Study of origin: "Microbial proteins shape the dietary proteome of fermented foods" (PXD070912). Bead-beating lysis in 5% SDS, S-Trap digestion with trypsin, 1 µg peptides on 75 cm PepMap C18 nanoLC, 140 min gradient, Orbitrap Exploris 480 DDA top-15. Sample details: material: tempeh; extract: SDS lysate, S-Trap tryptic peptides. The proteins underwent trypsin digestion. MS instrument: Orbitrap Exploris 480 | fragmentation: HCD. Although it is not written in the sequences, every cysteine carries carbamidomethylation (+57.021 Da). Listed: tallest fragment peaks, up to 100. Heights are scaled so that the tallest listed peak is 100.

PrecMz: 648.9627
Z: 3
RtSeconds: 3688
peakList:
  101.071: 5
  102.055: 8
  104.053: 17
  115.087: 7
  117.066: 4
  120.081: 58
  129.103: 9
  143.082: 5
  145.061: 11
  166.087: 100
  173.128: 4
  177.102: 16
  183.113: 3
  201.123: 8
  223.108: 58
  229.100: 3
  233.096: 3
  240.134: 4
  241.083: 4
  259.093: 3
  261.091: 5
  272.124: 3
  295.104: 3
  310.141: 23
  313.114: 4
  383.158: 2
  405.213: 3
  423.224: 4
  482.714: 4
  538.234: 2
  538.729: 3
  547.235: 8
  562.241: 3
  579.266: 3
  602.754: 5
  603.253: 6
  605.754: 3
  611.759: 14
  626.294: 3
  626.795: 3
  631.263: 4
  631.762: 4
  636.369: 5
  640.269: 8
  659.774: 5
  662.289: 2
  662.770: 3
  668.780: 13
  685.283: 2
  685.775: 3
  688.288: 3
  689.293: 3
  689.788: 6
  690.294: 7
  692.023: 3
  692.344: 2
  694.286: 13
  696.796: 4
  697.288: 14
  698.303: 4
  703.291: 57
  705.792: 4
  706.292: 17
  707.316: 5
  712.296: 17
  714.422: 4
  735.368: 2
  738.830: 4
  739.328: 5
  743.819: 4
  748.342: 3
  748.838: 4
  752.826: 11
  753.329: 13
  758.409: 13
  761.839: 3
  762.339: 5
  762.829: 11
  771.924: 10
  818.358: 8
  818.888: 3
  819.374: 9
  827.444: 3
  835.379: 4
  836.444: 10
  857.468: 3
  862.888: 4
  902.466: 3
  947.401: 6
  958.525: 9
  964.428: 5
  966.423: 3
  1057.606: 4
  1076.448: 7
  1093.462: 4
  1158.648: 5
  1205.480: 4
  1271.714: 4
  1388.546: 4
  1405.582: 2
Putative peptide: QGQHQQQEEEGGSVLSGF, 0.99
Modified residues: none | Share of listed intensity explained: 63% | Cleavages seen: 13 of 17 | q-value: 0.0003 | Precursor neutral mass: 1943.866 Da | Cleavage: one end was not made by the enzyme | Order not shown by the fragments: Q1-Q5
Peak labels:
166.087 → y1+
223.108 → y2+
310.141 → y3+
423.224 → y4+
579.266 → b5+
707.316 → b6+
835.379 → b7+
964.428 → b8+
482.714 → b8++
1093.462 → b9+
547.235 → b9++
611.759 → b10++
640.269 → b11++
668.780 → b12++
712.296 → b13++
761.839 → b14++
818.358 → b15++
405.213 → y4-H2O+
562.241 → b5-NH3+
690.294 → b6-NH3+
947.401 → b8-NH3+
1076.448 → b9-NH3+
538.234 → b9-H2O++
538.729 → b9-NH3++
1205.480 → b10-NH3+
602.754 → b10-H2O++
603.253 → b10-NH3++
631.263 → b11-H2O++
631.762 → b11-NH3++
659.774 → b12-H2O++
1405.582 → b13-H2O+
703.291 → b13-H2O++
752.826 → b14-H2O++
753.329 → b14-NH3++
101.071 → a1+
117.066 → int GS-CO
145.061 → int GS
173.128 → int LS-CO
183.113 → int LS-H2O
201.123 → int LS
241.083 → int EE-H2O
259.093 → int EE
102.055 → imm(E)
120.081 → imm(F)